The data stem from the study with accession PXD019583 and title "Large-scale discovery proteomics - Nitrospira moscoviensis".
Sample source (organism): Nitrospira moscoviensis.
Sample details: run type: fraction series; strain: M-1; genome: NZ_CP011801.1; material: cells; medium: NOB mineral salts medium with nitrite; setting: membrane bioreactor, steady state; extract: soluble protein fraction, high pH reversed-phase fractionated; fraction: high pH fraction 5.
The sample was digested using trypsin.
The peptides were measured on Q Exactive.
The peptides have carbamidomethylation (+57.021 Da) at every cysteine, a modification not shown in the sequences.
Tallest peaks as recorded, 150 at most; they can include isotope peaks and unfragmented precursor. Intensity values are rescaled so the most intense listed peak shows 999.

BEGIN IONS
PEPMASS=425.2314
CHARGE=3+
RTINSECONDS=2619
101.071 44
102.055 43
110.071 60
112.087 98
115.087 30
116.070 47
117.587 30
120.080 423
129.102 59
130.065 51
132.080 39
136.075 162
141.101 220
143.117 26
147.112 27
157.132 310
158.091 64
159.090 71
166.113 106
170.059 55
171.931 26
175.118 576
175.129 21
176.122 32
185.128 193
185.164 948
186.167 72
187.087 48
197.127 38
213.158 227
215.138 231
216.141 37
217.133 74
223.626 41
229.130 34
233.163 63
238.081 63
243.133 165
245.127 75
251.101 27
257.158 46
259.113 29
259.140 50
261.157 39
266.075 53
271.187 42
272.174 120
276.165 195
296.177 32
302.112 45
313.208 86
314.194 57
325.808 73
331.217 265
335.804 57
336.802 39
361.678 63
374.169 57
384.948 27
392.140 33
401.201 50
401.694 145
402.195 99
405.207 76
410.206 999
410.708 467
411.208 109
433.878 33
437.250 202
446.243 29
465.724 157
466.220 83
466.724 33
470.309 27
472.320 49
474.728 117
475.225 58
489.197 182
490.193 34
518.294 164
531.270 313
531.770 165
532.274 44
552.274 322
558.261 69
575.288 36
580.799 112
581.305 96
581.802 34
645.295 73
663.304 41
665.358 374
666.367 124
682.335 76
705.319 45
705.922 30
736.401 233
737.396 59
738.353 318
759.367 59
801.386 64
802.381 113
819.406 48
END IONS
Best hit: IVIEPFEDRR, 99%
Modifications: none
Calculated monoisotopic mass: 1272.6826 Da
Error: -8.0 ppm
Matched intensity: 61%
Backbone bonds with an ion: 9 of 9
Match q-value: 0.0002
Measured neutral mass: 1272.672 Da
Order not shown by the fragments: none
Interpreted peaks: [(102.055, "E immonium"), (112.087, "R-NH3 immonium"), (120.080, "F immonium"), (158.091, "y1-NH3"), (166.113, "y2++"), (175.118, "y1"), (176.122, "y1 M+1"), (185.164, "a2"), (186.167, "a2 M+1"), (213.158, "b2"), (215.138, "internal IE-CO"), (216.141, "internal IE-CO M+1"), (217.133, "internal PF-CO"), (223.626, "y3++"), (243.133, "internal IE"), (245.127, "internal PF"), (313.208, "y2-H2O"), (314.194, "y2-NH3"), (331.217, "y2"), (361.678, "y5++"), (374.169, "internal EPF"), (392.140, "internal FED"), (401.201, "y6-H2O++"), (401.694, "y6-NH3++"), (402.195, "y6-NH3++ M+1"), (410.206, "y6++"), (410.708, "y6++ M+1"), (411.208, "y6++ M+2"), (446.243, "y3"), (465.724, "y7-H2O++"), (466.220, "y7-NH3++"), (466.724, "y7-NH3++ M+1"), (474.728, "y7++"), (475.225, "y7++ M+1"), (489.197, "internal PFED"), (531.270, "y8++"), (531.770, "y8++ M+1"), (532.274, "y8++ M+2"), (558.261, "y4-NH3"), (575.288, "y4"), (580.799, "y9++"), (581.305, "y9++ M+1"), (581.802, "y9++ M+2"), (645.295, "internal PFEDR"), (705.319, "y5-NH3"), (801.386, "y6-H2O"), (802.381, "y6-NH3"), (819.406, "y6")]